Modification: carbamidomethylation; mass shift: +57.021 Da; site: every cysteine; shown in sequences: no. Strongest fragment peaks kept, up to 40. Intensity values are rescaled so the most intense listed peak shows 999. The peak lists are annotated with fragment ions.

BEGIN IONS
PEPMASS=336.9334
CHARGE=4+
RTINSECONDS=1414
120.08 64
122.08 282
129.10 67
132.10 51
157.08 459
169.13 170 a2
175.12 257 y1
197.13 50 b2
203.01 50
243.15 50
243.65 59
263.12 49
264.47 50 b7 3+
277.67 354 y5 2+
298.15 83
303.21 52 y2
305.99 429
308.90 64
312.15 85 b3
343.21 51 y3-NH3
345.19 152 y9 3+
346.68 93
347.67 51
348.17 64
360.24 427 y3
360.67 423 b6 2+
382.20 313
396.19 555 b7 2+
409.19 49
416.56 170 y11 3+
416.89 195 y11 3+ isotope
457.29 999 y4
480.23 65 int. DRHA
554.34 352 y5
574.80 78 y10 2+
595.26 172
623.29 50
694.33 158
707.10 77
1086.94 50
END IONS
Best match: PVDDRHAPPGKR [high, 99%]
Calculated mass: 1343.7058 Da
Mass error: -1.0 ppm
Intensity explained: 62%
Backbone bonds with an ion: 9 of 11
Protein match: Pre-mRNA-processing factor 6 (PRPF6, O94906)
Order not fixed by the main ion series: D4-H6

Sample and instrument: The biological material was derived from Homo sapiens. MS2 fragmentation method: HCD.